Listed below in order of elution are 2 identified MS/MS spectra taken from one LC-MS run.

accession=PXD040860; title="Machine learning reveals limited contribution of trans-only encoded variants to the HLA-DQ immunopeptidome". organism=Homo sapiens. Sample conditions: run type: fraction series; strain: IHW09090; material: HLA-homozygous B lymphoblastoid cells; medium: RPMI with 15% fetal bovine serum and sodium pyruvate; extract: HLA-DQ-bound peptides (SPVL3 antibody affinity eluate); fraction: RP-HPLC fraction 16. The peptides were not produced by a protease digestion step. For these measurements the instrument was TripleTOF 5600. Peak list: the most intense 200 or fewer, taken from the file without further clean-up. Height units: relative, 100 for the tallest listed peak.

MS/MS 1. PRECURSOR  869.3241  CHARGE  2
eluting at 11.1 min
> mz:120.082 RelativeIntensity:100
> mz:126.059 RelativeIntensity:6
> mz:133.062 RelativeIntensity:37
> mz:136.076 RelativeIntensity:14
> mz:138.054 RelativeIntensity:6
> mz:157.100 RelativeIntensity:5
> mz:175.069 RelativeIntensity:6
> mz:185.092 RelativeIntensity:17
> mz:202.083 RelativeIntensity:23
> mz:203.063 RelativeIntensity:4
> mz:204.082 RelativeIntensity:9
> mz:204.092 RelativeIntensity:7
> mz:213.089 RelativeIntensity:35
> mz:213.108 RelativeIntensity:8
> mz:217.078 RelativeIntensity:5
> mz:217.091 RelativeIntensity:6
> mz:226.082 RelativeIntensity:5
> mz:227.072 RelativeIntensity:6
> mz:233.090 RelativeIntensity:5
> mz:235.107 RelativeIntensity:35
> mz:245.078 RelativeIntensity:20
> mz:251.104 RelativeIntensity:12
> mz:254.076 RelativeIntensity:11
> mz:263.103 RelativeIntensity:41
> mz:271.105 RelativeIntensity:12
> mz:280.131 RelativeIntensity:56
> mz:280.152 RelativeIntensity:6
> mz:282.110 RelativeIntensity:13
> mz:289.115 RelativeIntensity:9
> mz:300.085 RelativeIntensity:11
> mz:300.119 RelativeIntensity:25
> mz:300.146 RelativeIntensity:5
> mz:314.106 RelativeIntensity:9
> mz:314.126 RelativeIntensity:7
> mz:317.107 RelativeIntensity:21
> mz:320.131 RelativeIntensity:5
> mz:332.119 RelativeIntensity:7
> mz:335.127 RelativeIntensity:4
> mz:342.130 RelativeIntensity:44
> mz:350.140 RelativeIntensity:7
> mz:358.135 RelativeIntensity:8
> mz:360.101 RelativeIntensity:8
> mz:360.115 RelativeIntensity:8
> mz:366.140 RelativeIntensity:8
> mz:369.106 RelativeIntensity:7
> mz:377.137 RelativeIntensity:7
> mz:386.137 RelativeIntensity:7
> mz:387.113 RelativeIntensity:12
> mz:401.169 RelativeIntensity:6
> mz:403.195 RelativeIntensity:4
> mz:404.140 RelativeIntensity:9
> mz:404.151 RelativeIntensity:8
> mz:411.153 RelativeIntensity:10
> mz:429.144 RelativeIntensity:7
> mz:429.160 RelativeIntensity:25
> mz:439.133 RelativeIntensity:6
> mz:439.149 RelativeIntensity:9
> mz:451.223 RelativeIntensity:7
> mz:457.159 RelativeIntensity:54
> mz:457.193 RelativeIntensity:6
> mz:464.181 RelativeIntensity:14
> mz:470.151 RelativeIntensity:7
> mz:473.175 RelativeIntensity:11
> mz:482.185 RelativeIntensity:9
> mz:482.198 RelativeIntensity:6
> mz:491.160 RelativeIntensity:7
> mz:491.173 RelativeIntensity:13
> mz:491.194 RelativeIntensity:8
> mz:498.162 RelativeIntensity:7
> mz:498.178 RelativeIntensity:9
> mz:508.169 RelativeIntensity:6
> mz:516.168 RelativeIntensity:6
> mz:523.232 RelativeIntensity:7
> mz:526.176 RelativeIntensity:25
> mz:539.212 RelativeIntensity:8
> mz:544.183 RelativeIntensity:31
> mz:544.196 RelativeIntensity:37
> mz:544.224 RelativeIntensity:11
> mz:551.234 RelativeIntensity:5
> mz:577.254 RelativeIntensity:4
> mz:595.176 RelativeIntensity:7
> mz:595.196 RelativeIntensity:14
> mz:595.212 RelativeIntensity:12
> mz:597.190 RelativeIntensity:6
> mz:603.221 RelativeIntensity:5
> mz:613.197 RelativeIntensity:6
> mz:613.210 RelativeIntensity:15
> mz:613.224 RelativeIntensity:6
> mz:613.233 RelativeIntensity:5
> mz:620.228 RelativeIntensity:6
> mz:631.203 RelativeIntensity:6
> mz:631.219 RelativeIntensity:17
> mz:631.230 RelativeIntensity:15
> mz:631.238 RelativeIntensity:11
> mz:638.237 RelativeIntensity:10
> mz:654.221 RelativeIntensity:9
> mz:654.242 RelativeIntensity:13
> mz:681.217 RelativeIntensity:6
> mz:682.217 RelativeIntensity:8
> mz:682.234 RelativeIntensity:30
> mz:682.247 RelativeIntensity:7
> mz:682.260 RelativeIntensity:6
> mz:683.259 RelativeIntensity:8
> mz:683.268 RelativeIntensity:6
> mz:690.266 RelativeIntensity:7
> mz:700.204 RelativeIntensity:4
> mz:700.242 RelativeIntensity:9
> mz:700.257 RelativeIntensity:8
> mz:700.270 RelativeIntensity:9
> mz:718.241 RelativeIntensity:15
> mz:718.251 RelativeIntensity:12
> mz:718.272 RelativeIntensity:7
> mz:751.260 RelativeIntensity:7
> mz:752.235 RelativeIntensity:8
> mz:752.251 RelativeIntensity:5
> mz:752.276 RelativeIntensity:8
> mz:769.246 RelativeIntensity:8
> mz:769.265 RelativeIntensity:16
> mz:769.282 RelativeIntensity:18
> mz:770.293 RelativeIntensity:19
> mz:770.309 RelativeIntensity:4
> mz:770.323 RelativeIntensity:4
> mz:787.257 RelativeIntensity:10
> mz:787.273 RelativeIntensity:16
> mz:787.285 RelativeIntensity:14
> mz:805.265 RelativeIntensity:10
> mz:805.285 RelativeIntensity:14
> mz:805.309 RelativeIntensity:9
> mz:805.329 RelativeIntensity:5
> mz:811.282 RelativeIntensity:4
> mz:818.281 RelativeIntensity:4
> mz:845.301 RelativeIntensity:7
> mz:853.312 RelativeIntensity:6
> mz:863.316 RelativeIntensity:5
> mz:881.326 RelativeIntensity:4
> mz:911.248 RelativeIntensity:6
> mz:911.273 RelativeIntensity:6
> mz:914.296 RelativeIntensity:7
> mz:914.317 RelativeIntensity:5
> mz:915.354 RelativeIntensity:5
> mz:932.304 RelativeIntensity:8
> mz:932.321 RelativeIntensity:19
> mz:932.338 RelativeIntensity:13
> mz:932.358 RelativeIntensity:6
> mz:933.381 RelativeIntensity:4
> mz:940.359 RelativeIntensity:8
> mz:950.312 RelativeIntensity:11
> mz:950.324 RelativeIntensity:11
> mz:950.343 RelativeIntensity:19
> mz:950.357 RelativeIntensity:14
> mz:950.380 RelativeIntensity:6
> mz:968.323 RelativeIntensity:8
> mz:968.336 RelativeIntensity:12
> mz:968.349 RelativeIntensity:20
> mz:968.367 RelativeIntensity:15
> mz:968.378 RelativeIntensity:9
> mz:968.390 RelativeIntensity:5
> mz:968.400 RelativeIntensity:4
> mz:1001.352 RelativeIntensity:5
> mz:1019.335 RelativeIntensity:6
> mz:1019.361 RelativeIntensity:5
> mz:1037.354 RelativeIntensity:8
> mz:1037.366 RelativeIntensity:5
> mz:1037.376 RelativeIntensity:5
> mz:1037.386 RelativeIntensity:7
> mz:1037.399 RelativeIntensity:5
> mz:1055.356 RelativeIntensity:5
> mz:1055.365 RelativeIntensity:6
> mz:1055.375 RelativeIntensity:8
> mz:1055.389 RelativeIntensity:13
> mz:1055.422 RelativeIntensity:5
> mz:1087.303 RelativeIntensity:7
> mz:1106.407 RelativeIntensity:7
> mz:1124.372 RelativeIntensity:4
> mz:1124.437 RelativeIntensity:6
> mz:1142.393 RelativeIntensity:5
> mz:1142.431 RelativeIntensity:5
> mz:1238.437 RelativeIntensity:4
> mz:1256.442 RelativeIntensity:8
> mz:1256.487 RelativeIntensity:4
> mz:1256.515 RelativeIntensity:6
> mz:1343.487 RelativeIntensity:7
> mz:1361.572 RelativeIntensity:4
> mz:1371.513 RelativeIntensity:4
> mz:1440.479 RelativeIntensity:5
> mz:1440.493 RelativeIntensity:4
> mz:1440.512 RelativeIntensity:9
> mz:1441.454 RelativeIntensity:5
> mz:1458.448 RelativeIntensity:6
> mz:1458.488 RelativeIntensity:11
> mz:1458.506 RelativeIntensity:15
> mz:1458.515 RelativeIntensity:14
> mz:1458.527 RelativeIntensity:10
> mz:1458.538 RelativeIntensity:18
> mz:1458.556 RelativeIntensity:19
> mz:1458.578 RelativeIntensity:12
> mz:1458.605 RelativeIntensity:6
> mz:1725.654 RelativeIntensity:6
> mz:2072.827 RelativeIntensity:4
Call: SPDEDSSSYSSNSDFN
ID confidence: 99%
Chemical formula: C69H96N18O35
Cleavages seen: 14 of 15
Protein: Sodium-coupled neutral amino acid symporter 2 (SLC38A2, Q96QD8)
Order not shown by the fragments: S1-P2
Fragment assignments:
| m/z | ion |
|---|---|
| 120.082 | imm(F) |
| 133.062 | y1 |
| 136.076 | imm(Y) |
| 185.092 | b2 |
| 263.103 | y2-NH3 |
| 271.105 | internal SSN-H2O |
| 280.131 | y2 |
| 282.110 | b3-H2O |
| 289.115 | internal SSN |
| 300.119 | b3 |
| 317.107 | internal NSD |
| 342.130 | internal PDE |
| 360.101 | internal DED |
| 401.169 | a4 |
| 404.140 | internal SNSD |
| 411.153 | b4-H2O |
| 429.160 | b4 |
| 457.159 | internal PDED |
| 464.181 | y4-H2O |
| 482.185 | y4 |
| 526.176 | b5-H2O |
| 544.183 | b5 |
| 603.221 | a6 |
| 613.210 | b6-H2O |
| 631.219 | b6 |
| 683.259 | y6 |
| 700.242 | b7-H2O |
| 718.251 | b7 |
| 752.276 | y7-H2O |
| 770.293 | y7 |
| 787.273 | b8-H2O |
| 805.285 | b8 |
| 915.354 | y8-H2O |
| 950.343 | b9-H2O |
| 968.349 | b9 |
| 1037.354 | b10-H2O |
| 1055.375 | b10 |
| 1142.393 | b11 |
| 1238.437 | b12-H2O |
| 1256.442 | b12 |
| 1343.487 | b13 |
| 1440.512 | b14-H2O |
| 1458.515 | b14 |

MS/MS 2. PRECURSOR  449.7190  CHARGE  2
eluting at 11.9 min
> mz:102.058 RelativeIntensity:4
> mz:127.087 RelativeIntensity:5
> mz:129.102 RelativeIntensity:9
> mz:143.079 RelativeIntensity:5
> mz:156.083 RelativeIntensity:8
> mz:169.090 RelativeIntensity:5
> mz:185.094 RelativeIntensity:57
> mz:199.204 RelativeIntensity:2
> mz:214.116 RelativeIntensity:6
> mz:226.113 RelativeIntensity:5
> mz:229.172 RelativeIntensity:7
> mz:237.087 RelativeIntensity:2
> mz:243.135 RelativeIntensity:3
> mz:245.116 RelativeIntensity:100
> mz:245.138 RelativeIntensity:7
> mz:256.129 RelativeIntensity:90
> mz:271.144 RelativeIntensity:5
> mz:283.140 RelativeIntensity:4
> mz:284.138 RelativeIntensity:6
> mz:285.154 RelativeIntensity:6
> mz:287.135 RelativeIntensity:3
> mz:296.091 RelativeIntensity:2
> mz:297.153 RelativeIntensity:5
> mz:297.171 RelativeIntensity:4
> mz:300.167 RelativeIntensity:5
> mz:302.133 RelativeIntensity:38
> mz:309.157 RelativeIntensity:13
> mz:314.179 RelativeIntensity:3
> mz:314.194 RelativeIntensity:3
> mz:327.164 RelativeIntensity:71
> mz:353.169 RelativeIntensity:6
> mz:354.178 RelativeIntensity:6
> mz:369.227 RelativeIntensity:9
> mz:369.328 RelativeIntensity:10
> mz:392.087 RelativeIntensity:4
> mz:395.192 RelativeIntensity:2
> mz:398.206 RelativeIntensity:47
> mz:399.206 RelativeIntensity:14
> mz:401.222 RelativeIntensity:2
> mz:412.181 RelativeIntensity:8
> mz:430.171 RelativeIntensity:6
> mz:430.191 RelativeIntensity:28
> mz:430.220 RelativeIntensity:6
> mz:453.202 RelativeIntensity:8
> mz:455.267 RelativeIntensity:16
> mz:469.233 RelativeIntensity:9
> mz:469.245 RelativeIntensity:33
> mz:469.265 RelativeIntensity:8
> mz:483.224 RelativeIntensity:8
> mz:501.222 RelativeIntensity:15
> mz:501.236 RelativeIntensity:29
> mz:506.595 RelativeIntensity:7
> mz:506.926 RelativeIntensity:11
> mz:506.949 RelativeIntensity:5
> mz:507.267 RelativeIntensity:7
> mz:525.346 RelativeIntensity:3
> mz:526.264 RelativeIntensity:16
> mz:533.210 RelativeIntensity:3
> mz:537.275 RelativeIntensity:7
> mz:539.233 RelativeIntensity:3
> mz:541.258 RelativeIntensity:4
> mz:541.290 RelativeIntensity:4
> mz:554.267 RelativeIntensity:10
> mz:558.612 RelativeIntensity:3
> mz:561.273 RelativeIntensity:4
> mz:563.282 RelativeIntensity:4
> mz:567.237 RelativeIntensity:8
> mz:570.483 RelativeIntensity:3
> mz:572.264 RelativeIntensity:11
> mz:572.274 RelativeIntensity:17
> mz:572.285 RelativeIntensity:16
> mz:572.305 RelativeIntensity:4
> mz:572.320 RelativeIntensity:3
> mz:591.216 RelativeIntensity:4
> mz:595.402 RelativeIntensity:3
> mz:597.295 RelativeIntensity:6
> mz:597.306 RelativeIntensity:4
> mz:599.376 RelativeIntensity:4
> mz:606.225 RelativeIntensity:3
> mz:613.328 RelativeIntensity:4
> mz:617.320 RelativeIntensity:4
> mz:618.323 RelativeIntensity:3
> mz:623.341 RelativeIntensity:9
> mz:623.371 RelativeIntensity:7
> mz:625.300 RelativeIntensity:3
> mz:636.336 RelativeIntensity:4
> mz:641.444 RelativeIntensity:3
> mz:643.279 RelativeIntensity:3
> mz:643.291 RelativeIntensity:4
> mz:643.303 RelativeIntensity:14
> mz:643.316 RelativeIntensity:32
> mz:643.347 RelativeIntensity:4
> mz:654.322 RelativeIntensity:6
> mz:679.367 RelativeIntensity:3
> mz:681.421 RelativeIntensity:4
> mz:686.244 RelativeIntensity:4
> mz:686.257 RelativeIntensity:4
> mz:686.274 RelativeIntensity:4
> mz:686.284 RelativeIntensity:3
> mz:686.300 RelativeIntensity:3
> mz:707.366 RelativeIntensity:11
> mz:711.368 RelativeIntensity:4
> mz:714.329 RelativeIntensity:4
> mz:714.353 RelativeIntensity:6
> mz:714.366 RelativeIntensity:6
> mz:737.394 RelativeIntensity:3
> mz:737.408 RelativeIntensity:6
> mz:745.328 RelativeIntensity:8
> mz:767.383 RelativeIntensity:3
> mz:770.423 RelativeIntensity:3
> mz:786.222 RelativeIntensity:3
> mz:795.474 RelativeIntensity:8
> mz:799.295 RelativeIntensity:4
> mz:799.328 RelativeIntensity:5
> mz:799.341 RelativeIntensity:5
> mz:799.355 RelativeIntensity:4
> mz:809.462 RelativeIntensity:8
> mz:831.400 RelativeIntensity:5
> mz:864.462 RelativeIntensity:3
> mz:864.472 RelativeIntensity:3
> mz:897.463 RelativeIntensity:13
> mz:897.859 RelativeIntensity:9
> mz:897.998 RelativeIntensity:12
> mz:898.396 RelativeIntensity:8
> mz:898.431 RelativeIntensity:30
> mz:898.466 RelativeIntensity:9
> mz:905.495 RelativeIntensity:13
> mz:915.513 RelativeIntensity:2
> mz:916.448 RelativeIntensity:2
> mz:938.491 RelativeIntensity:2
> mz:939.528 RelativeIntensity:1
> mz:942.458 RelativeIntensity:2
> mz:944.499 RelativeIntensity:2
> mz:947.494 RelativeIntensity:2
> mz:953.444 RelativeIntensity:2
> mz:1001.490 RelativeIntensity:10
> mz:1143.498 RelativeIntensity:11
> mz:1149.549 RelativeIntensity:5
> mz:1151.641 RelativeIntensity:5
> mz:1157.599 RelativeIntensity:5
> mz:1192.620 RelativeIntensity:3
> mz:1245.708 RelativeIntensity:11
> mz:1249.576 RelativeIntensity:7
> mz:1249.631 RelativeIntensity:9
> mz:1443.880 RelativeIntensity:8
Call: [Acetyl]-AAAAAAGAGPE
ID confidence: 95%
Chemical formula: C37H59N11O15
Cleavages seen: 8 of 10
Protein: Mitogen-activated protein kinase 1 (MAPK1, P28482)
Order not shown by the fragments: A1-A2, P10-E11
Fragment assignments:
| m/z | ion |
|---|---|
| 185.094 | b2 |
| 245.116 | y2 |
| 256.129 | b3 |
| 283.140 | internal GAGP |
| 285.154 | internal AAAA |
| 302.133 | y3 |
| 309.157 | b4-H2O |
| 327.164 | b4 |
| 398.206 | b5 |
| 399.206 | b5 iso1 |
| 412.181 | y5-H2O |
| 430.191 | y5 |
| 469.245 | b6 |
| 483.224 | y6-H2O |
| 501.236 | y6 |
| 526.264 | b7 |
| 554.267 | y7-H2O |
| 572.264 | y7 |
| 597.295 | b8 |
| 625.300 | y8-H2O |
| 643.303 | y8 |
| 654.322 | b9 |
| 714.353 | y9 |
| 767.383 | y10-H2O |
| 898.431 | precursor |